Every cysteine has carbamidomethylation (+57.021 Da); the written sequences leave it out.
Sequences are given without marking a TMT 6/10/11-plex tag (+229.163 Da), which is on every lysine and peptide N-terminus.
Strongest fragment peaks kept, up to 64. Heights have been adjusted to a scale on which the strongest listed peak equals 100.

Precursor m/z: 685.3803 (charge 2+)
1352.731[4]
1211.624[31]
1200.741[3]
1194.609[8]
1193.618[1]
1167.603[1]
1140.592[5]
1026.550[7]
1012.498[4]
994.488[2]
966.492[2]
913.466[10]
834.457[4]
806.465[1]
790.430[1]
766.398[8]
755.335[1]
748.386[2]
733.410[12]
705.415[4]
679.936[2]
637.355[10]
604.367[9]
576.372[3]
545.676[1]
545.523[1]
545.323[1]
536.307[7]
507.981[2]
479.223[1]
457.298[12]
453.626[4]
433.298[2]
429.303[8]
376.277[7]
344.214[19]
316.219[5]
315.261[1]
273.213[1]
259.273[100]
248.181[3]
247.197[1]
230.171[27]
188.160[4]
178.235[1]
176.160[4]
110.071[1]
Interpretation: NLFETCK
Est. probability: 99%
Mods: only the fixed ones
Formula: C55[13C]8H102N12[15N]2O17S
Mass error: -1.2 ppm
Explained intensity: 45%
Backbone bonds with an ion: 6 of 6
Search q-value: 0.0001
Protein's organism: Bacillus subtilis
Precursor neutral mass: 1368.746 Da
Stretches of unproven order: none
Peaks accounted for:
y1	376.28
y2	536.31
y3	637.36
y4	766.40
y5	913.47
y6	1026.55
b1	344.21
b2	457.30
b3	604.37
b4	733.41
b5	834.46
b6	994.49
y4-H2O	748.39
a1	316.22
a2	429.30
a3	576.37
a4	705.42
a5	806.47
a6	966.49
cleaved tag	230.17

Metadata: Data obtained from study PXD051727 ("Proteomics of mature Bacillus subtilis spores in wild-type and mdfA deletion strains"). Material from Bacillus subtilis PY79 was analysed. Enzyme: trypsin. What were the spectra measured on? Orbitrap Fusion.